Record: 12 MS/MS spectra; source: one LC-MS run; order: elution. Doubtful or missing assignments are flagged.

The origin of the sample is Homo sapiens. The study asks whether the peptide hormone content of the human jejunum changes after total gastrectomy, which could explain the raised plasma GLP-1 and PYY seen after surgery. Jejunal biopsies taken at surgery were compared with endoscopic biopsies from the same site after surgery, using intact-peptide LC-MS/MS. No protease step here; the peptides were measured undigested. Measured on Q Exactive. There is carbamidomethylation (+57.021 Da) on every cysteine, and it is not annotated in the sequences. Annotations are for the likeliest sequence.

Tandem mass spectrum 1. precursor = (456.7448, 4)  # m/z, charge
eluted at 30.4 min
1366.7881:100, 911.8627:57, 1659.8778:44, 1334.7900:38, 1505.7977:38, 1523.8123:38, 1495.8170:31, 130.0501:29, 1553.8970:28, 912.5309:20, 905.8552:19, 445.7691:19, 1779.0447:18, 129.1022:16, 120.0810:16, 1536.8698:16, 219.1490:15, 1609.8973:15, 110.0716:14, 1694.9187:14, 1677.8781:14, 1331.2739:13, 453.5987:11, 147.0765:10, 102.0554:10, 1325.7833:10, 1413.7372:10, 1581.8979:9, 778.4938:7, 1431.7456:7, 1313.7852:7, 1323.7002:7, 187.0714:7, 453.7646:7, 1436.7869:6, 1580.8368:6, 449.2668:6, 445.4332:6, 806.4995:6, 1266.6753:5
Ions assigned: 147.08 [y1], 1266.68 [b10], 1523.81 [b13], 1677.88 [b15], 130.05 [y1-NH3], 187.07 [y2-NH3], 1505.80 [b13-H2O], 1659.88 [b15-H2O], 219.15 [a2], 1495.82 [a13], 120.08 [immonium F]
Candidate: FVKRQFMNKSLSGPGQ
How sure: 60%
Not ruled out: none of these (prob. 40%)

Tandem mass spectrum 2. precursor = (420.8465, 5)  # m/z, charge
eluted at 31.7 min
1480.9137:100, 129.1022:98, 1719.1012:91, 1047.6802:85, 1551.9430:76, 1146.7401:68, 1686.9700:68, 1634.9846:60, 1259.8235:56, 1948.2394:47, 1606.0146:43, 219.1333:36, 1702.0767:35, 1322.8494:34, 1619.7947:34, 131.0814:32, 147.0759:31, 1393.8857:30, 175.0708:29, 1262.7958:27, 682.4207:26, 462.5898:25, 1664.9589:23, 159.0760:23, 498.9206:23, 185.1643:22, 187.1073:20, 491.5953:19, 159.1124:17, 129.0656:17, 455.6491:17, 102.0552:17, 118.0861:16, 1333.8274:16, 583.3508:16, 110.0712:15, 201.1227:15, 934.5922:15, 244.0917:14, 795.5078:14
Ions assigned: 118.09 [y1], 219.13 [y2], 583.35 [y5], 682.42 [y6], 795.51 [y7], 1322.85 [y12], 1393.89 [y13], 1480.91 [y14], 1551.94 [y15], 187.11 [b2], 201.12 [y2-H2O], 1634.98 [y16-H2O], 159.11 [a2], 110.07 [immonium H]
Candidate: VSSSSTASASAKKIIVKHVTV
How sure: 99%
Taxon: Homo sapiens

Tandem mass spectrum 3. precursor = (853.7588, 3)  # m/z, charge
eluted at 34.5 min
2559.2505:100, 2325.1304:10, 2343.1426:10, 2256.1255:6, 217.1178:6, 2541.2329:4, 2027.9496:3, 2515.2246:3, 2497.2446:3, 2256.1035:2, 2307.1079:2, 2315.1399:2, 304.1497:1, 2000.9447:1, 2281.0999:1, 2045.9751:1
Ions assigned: 217.12 [y2], 304.15 [y3], 2045.98 [b19], 2256.13 [b21], 2343.14 [b22], 2027.95 [b19-H2O], 2325.13 [b22-H2O], 2315.14 [a22], 2559.25 [precursor]
Candidate: (+42.01)-METPSQRRATRSGAQASSTPLSPT
How sure: 60%
Not ruled out: none of these (prob. 40%)

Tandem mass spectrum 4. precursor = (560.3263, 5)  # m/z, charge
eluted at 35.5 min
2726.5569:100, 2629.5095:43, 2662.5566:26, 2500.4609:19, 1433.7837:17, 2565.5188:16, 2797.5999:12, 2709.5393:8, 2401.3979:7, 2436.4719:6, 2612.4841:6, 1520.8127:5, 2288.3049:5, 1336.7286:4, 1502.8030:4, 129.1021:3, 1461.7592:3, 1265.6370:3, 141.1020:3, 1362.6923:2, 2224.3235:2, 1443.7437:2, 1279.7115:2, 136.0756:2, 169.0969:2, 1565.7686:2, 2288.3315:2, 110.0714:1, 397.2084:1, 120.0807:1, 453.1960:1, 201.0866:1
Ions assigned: 2288.30 [y19], 2401.40 [y20], 2500.46 [y21], 2629.51 [y22], 2726.56 [y23], 169.10 [b2], 397.21 [b4], 2224.32 [y19-CH4SO], 2436.47 [y21-CH4SO], 2565.52 [y22-CH4SO], 2612.48 [y22-NH3], 2662.56 [y23-CH4SO], 2709.54 [y23-NH3], 141.10 [a2], 2797.60 [precursor], 110.07 [immonium H]
Candidate: APEVLPKPRMRGLLARRLRNHM(+15.99)AV
How sure: 30%
Not ruled out: APEVLPKPRM(+15.99)RGLLARRLRNHMAV (prob. 30%); none of these (prob. 40%)

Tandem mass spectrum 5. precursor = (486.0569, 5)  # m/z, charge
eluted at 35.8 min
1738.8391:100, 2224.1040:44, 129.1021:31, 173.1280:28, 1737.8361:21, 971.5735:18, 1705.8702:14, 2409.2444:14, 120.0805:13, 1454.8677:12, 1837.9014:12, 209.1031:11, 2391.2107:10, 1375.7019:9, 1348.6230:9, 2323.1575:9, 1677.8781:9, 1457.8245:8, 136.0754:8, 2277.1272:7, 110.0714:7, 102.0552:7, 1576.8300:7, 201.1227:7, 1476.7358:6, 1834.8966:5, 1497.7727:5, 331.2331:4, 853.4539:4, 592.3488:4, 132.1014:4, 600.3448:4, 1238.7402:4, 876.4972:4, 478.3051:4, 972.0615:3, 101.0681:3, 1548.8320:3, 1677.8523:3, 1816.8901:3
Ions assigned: 132.10 [y1], 331.23 [y3], 478.31 [y4], 592.35 [y5], 209.10 [b2], 1576.83 [b14], 1705.87 [b15], 853.45 [b15++], 1834.90 [b16], 2224.10 [b19], 1548.83 [y13-H2O], 1816.89 [b16-H2O], 2277.13 [b20-H2O], 1677.88 [a15], 102.06 [immonium E], 110.07 [immonium H], 120.08 [immonium F]
Candidate: AHKSEVAHRFKDLGEENFKAL
How sure: 90%
Taxon: Homo sapiens

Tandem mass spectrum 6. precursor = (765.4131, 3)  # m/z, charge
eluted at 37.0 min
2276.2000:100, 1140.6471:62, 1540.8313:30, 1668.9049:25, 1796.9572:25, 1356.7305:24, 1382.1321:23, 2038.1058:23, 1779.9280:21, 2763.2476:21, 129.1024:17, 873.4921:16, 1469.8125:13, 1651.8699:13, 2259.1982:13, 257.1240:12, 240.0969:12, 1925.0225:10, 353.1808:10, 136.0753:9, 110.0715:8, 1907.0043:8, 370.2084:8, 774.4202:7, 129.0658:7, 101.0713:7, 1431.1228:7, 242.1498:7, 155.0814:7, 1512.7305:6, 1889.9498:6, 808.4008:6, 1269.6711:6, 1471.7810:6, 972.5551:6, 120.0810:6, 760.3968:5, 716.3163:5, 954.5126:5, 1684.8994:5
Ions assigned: 774.42 [y7], 873.49 [y8], 972.56 [y9], 1140.65 [y11], 1356.73 [y13], 1469.81 [y14], 1540.83 [y15], 1668.90 [y16], 1796.96 [y17], 1925.02 [y18], 2038.11 [y19], 257.12 [b2], 370.21 [b3], 129.07 [y1-H2O], 1651.87 [y16-NH3], 1779.93 [y17-NH3], 1907.00 [y18-H2O], 240.10 [b2-NH3], 353.18 [b3-NH3], 808.40 [b7-NH3], 101.07 [a1], 242.15 [int QL]
Candidate: QQLQQQALSEPAVVQKRASGQ
How sure: 99%
Taxon: Homo sapiens

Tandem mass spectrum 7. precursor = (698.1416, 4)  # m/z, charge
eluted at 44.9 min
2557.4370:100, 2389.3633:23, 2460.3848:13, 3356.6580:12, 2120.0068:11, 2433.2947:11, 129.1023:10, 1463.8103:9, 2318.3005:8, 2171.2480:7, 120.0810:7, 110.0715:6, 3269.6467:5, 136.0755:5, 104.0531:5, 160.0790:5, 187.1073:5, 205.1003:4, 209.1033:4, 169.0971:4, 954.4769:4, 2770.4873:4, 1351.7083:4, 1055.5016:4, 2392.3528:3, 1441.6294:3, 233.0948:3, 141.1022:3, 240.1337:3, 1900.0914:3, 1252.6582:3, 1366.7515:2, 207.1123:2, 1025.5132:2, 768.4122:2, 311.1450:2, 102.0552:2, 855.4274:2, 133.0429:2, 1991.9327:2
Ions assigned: 1900.09 [y15], 2171.25 [y18], 2318.30 [y19], 2389.36 [y20], 2460.38 [y21], 2557.44 [y22], 233.09 [b2], 205.10 [a2], 141.10 [int PA-CO], 169.10 [int PA], 240.13 [int PAA], 102.06 [immonium E], 104.05 [immonium M], 120.08 [immonium F]
Candidate: MTPAAFSALPRWKQQNLKKEKGLF
How sure: 90%
Taxon: Homo sapiens

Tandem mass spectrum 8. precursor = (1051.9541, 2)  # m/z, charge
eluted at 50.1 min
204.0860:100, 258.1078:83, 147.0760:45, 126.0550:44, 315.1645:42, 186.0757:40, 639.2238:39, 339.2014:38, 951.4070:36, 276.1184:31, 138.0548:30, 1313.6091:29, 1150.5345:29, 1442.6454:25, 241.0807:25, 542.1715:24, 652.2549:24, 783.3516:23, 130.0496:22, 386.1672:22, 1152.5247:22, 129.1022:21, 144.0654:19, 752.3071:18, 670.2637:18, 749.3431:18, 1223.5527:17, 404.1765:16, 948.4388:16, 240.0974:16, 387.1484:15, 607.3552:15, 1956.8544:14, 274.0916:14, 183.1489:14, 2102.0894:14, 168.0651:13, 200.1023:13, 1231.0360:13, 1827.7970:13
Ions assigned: 147.08 [y1], 276.12 [y2], 404.18 [y3], 1152.52 [y10], 1223.55 [y11], 542.17 [b5], 639.22 [b6], 752.31 [b7], 951.41 [b9], 1150.53 [b11], 1313.61 [b12], 1442.65 [b13], 1827.80 [b17], 1956.85 [b18], 130.05 [y1-NH3], 258.11 [y2-H2O], 386.17 [y3-H2O], 387.15 [y3-NH3], 200.10 [int QA], 339.20 [int PLQ]
Candidate: (-17.03)-QAEDDPLQAKAYEADAQEQ
How sure: 90%
Taxon: Homo sapiens

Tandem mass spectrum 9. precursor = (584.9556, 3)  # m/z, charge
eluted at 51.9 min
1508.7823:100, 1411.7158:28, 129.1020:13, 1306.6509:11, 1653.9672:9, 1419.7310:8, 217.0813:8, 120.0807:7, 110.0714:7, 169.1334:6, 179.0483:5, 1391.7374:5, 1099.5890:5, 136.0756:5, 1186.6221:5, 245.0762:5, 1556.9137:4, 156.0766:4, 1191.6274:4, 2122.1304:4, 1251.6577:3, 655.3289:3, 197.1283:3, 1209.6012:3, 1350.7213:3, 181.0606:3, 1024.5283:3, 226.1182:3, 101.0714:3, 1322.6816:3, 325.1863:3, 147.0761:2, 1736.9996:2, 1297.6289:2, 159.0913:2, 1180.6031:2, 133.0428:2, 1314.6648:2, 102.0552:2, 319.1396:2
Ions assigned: no assignments
Candidate: unassigned

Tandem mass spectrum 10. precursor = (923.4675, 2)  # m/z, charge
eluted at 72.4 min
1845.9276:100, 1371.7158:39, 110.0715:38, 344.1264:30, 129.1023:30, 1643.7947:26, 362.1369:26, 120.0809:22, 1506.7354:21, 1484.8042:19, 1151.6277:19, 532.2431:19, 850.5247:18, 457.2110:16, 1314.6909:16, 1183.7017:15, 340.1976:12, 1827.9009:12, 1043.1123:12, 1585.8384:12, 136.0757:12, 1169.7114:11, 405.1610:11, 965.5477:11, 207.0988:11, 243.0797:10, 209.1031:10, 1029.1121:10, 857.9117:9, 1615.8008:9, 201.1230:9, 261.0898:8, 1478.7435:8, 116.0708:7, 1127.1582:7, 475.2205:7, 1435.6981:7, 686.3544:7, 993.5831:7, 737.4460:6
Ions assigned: 340.20 [y3], 737.45 [y7], 850.52 [y8], 965.55 [y9], 1151.63 [y10], 1314.69 [y11], 1371.72 [y12], 686.35 [y12++], 1484.80 [y13], 1585.84 [y14], 261.09 [b2], 362.14 [b3], 475.22 [b4], 532.24 [b5], 1435.70 [b12], 1506.74 [b13], 1643.79 [b14], 857.91 [b15++], 243.08 [b2-H2O], 344.13 [b3-H2O], 457.21 [b4-H2O], 1478.74 [a13], 1615.80 [a14], 1845.93 [precursor], 209.10 [int AH], 110.07 [immonium H], 136.08 [immonium Y]
Candidate: (+42.01)-SMTLGYWDIRGLAHAI
How sure: 99%
Taxon: Homo sapiens

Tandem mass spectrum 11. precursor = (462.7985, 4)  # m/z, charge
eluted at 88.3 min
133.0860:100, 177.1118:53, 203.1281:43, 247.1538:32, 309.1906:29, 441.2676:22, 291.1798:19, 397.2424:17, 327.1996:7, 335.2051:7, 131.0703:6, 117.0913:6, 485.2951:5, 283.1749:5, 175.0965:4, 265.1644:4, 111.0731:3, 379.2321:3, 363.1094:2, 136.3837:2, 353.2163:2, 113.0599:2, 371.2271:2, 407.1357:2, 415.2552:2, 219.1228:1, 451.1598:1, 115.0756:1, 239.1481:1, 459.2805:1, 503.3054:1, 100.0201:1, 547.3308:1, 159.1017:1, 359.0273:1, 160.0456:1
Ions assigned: no assignments
Candidate: no reliable match

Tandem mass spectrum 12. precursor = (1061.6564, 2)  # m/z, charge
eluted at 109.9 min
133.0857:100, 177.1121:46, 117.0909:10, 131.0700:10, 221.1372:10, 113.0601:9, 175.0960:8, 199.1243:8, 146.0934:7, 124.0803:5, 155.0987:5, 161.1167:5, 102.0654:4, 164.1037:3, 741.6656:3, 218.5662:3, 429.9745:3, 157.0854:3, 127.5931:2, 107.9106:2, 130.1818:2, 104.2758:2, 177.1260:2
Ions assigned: no assignments
Candidate: unknown